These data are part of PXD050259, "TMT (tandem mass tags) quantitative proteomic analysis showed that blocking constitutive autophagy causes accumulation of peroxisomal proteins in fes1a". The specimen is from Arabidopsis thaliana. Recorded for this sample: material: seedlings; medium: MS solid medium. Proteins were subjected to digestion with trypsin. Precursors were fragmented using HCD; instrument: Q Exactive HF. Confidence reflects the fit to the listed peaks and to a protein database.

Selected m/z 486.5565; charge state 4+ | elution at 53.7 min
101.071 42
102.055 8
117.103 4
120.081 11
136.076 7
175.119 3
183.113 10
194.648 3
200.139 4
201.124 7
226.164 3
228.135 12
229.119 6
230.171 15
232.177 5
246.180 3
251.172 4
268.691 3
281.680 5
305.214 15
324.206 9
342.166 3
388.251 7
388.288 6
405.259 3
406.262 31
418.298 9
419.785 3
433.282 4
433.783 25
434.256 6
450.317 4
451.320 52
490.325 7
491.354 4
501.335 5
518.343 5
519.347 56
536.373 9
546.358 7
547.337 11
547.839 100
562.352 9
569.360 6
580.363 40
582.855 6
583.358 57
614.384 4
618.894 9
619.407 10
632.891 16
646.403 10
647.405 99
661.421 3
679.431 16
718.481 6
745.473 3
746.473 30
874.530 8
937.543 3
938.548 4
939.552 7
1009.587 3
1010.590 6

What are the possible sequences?
- (+304.21)-EK(+304.21)LDAVVEK(+304.21) (almost certain)

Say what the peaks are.
b4++ (547.839) | b5++ (583.358) | y1 (451.320) | y2 (580.363) | a1 (406.262) | y8-H2O++ (746.473) | b2++ (433.783) | y3 (679.431) | b6++ (632.891) | intact tag (305.214) | y2-H2O (562.352) | Imm-E (102.055) | b3++ (490.325) | int. LD-CO (201.124) | int. LD (229.119) | b1 (434.256) | y2-H2O++ (281.680) | y3-H2O (661.421) | y1++ (226.164)

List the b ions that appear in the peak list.
b1, b2, b3, b4, b5 and b6.

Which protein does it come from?
Methylenetetrahydrofolate reductase (NADH) 2 (MTHFR2, O80585), residues 477 to 485; it is shared, with other genes numbering 3.

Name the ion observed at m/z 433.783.
The peak at m/z 433.783 comes from b2++, that is, the first 2 residues (EK), charge 2+.

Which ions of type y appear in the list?
y1, y2 and y3.